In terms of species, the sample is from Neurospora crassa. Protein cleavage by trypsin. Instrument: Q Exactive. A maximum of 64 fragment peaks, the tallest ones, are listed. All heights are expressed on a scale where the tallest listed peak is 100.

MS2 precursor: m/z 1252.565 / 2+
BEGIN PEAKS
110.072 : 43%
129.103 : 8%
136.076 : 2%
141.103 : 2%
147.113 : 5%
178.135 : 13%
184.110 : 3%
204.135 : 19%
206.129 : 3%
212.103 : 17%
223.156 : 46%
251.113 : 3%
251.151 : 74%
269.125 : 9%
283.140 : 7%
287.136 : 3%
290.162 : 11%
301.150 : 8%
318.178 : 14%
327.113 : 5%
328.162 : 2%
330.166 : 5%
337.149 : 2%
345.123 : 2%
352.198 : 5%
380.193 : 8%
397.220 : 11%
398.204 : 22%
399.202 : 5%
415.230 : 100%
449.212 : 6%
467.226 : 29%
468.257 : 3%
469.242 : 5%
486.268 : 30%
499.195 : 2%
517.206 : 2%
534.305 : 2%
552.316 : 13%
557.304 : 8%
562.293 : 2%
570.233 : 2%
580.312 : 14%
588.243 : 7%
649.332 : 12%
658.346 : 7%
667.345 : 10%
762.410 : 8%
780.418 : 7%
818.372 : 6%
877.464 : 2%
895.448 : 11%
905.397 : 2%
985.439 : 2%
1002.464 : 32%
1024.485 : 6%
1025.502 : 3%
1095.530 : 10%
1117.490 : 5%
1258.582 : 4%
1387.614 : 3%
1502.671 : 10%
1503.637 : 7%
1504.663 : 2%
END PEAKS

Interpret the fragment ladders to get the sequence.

The 2+ precursor ion, m/z 1252.565, has neutral mass 2503.115 Da.

Take water plus a proton (19.018) as the start and read the y series from the C-terminus:
y1 147.113: +128.095 = K
y2 204.135: +57.022 = G
y3 318.178: +114.043 = N
y4 415.230: +97.052 = P
y5 486.268: +71.038 = A
y6 557.304: +71.036 = A
y7 658.346: +101.042 = T
y8 818.372: +160.026 = C(+57.02)
y9 905.397: +87.025 = S
y10 1002.464: +97.067 = P
y11 1117.490: +115.026 = D
From: last y ion; to: whole peptide (MH+); difference: 1386.63 = an unread stretch

b ladder as read from the N-terminus, with a proton (1.007) as the base:
b2 251.151: +250.144 = a gap (could be H + L/I, in either order)
b3 352.198: +101.047 = T
b4 467.226: +115.028 = D
b5 580.312: +113.086 = L/I
b6 667.345: +87.033 = S
b7 780.418: +113.073 = L/I
b8 895.448: +115.030 = D
b9 1024.485: +129.037 = E
b10 1095.530: +71.045 = A
b11 1258.582: +163.052 = Y
b12 1387.614: +129.032 = E

Combined: (250.144 Da)TDLSLDEAYEDPSC(+57.02)TAAPNGK. These steps give only the mass of each gap. Read L as L or I.

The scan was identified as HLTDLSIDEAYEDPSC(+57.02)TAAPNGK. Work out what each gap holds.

HL accounts for the 250.144 gap (calc. 250.143).
Calculated mass 2503.117 Da; observed 2503.115 Da.

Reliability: very high, 99%
Annotated peaks: 147.113 is y1, 204.135 is y2, 318.178 is y3, 415.230 is y4, 486.268 is y5, 557.304 is y6, 658.346 is y7, 818.372 is y8, 905.397 is y9, 1002.464 is y10, 1117.490 is y11, 251.151 is b2, 352.198 is b3, 467.226 is b4, 580.312 is b5, 667.345 is b6, 780.418 is b7, 895.448 is b8, 1024.485 is b9, 1095.530 is b10, 1258.582 is b11, 1387.614 is b12, 1502.671 is b13, 129.103 is y1-H2O, 301.150 is y3-NH3, 397.220 is y4-H2O, 398.204 is y4-NH3, 469.242 is y5-NH3, 985.439 is y10-NH3, 449.212 is b4-H2O, 562.293 is b5-H2O, 649.332 is b6-H2O, 762.410 is b7-H2O, 223.156 is a2, 552.316 is a5, 184.110 is internal PN-CO, 212.103 is internal PN, 269.125 is internal PNG, 283.140 is internal APN, 327.113 is internal PSC(+57.02)-H2O, 330.166 is internal LTD, 345.123 is internal PSC(+57.02), 517.206 is internal PSC(+57.02)TA, 588.243 is internal PSC(+57.02)TAA, 110.072 is immonium H, 136.076 is immonium Y